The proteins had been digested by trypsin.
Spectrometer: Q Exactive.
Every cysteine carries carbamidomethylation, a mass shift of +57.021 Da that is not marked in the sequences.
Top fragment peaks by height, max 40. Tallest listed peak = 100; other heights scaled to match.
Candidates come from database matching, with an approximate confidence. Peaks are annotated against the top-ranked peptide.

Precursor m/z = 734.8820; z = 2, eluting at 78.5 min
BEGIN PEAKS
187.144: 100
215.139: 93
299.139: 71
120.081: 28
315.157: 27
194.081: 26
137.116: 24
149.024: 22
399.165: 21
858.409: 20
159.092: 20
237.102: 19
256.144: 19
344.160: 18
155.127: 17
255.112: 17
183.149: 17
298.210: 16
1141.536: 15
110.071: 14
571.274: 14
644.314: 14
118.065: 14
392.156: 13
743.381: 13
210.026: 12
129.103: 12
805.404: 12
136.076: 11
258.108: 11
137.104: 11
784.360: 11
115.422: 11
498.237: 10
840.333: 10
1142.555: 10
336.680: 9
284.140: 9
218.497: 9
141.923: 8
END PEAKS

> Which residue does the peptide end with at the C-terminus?
K, that is, lysine.

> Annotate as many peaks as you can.
155.127 y1 +K[+8.0142]
315.157 y2 +C
644.314 y5 +DTI
743.381 y6 +V
858.409 y7 +D
1141.536 y9 +PW
571.274 y9++
215.139 b2 +TI
137.116 y1-H2O
187.144 a2
256.144 int PW-CO
284.140 int PW
399.165 int PWD
498.237 int PWDV
159.092 W immonium

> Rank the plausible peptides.
TIIPWDVDTICK[+8.0142], probability 99%

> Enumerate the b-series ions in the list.
b2.

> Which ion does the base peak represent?
m/z 187.144, ion a2, the first 2 residues (TI), charge 1+, minus CO.

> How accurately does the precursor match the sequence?
The m/z should be 734.8834 in theory, so the error is -1.9 ppm.

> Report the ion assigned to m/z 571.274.
At m/z 571.274 the ion is y9++, which denotes the last 9 residues (PWDVDTICK), charge 2+.